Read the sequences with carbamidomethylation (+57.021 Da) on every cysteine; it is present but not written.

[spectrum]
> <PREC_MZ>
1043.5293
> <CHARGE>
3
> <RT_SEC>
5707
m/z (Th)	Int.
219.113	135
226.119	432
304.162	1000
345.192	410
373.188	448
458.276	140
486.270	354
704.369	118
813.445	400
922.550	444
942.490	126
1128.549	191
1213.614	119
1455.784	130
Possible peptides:
- FAPAGFLPSAEERELEKQWEPLLADER (long shot, 30%)
- FAPAGFLPSAEERELEKQWEPILADER (long shot, 30%)
I/L variants: identical fragment masses.
Precursor neutral mass: 3127.566 Da
Assigned peaks under the best match: 219.113 = b2 | 226.119 = PAG internal | 304.162 = y2 | 373.188 = PAGF internal | 486.270 = PAGFL internal | 704.369 = b7 | 813.445 = y7 | 942.490 = y8 | 1128.549 = y9

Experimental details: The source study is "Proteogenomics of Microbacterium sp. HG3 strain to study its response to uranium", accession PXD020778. The analysed material came from Microbacterium sp. Conditions of this sample: strain: HG3. The digesting enzyme was trypsin. The mass spectrometer was Q Exactive HF.